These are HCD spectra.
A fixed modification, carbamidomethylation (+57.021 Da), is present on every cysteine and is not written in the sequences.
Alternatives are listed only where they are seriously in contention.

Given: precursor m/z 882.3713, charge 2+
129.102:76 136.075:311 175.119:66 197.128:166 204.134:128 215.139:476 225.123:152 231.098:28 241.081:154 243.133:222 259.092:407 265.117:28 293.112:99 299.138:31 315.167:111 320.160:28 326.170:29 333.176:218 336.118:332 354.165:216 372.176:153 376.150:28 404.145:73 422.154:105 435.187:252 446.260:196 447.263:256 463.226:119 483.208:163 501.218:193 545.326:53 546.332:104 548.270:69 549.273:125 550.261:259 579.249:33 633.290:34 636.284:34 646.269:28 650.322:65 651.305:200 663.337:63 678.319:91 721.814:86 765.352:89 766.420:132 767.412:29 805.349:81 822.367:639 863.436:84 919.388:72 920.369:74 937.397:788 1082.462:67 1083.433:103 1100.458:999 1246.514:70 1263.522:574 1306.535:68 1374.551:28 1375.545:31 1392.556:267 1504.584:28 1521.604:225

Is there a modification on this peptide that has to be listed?
No, nothing to report.

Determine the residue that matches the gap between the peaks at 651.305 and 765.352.
Spacing 114.047 -> asparagine (N), residue mass 114.043.

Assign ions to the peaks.
y_1+ 175.119
y_4+ 463.226
y_5+ 550.261
y_6+ 651.305
y_7+ 765.352
y_8+ 822.367
y_9+ 937.397
y_10+ 1100.458
y_11+ 1263.522
y_12+ 1392.556
y_13+ 1521.604
b_2+ 243.133
b_3+ 372.176
b_4+ 501.218
y_6-H2O+ 633.290
y_8-NH3+ 805.349
y_9-H2O+ 919.388
y_9-NH3+ 920.369
y_10-NH3+ 1083.433
y_12-H2O+ 1374.551
y_12-NH3+ 1375.545
y_13-NH3+ 1504.584
b_2-H2O+ 225.123
b_3-H2O+ 354.165
b_4-H2O+ 483.208
b_5-H2O+ 646.269
a_2+ 215.139
internal EE-CO 231.098
internal EE-H2O 241.081
internal EE 259.092
internal EY-CO 265.117
internal EY 293.112
internal YDG 336.118
internal EEY-H2O 404.145
internal EEY 422.154
immonium Y 136.075

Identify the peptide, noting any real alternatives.
EIEEYYDGNTSSNSR [99%]

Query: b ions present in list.
b2, b3 and b4.